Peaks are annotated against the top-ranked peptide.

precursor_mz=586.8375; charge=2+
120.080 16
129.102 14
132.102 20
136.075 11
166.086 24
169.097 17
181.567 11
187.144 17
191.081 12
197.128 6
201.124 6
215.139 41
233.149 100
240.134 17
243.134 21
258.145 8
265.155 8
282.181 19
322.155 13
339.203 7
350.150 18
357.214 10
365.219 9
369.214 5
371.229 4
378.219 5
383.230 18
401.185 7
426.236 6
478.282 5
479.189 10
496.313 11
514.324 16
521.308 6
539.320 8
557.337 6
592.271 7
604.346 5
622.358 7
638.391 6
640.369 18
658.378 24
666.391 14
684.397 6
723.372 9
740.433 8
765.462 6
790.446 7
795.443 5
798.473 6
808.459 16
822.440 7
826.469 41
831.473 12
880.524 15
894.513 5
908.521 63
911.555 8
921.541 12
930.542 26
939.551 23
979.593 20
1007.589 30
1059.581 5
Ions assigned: 166.086 = y1, 265.155 = y2, 831.473 = y7, 930.542 = y8, 1059.581 = y9, 243.134 = b2, 740.433 = b6, 908.521 = b8, 1007.589 = b9, 215.139 = a2, 880.524 = a8, 979.593 = a9, 120.080 = imm. F
Putative peptide: LEVLREPAVF
Conf.: 99%
Other possibilities: nothing close
Formula: C55H89N13O15
Monoisotopic mass: 1171.6601 Da
Source protein: Kelch repeat and BTB domain-containing protein 11 (KBTBD11, O94819)
Taxon: Homo sapiens
Residues whose order the peaks leave open: L4-E6, P7-A8

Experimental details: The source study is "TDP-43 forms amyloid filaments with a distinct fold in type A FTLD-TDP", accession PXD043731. Derived from Homo sapiens. Digested with chymotrypsin. Spectra were recorded on Orbitrap Eclipse using HCD fragmentation.